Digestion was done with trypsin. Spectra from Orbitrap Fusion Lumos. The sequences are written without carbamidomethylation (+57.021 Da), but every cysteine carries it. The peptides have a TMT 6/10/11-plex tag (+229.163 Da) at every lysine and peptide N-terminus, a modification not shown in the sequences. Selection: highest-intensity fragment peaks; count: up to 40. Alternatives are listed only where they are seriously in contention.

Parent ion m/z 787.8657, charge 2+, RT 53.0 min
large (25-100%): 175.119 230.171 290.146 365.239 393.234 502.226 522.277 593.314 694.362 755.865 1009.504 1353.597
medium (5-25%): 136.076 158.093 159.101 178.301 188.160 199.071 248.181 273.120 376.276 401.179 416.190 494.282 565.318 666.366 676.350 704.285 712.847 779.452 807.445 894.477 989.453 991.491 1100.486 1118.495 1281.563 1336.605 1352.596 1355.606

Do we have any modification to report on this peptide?
Yes. Mods: oxidation on M8.

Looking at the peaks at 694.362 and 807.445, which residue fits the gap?
A gap of 113.083 fits leucine or isoleucine (L/I), residue mass 113.084.

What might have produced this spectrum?
YEATISDM[+15.9949]EDR
ID confidence: confident

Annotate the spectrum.
175.119 is y1 +R, 290.146 is y2 +D, 393.234 is b1 +Y, 522.277 is b2 +E, 593.314 is b3 +A, 694.362 is b4 +T, 807.445 is b5 +I, 894.477 is b6 +S, 1009.504 is b7 +D, 158.093 is y1-NH3, 273.120 is y2-NH3, 401.179 is y3-H2O, 502.226 is y4-CH4SO, 704.285 is y6-CH4SO, 989.453 is y9-CH4SO, 1118.495 is y10-CH4SO, 676.350 is b4-H2O, 991.491 is b7-H2O, 1336.605 is b10-CH4SO, 365.239 is a1, 494.282 is a2, 565.318 is a3, 666.366 is a4, 779.452 is a5, 755.865 is precursor-CH4SO++, 136.076 is imm Y, 230.171 is tag ion

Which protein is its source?
Myosin-14 (Myh14, Q6URW6), residues 1053 to 1063.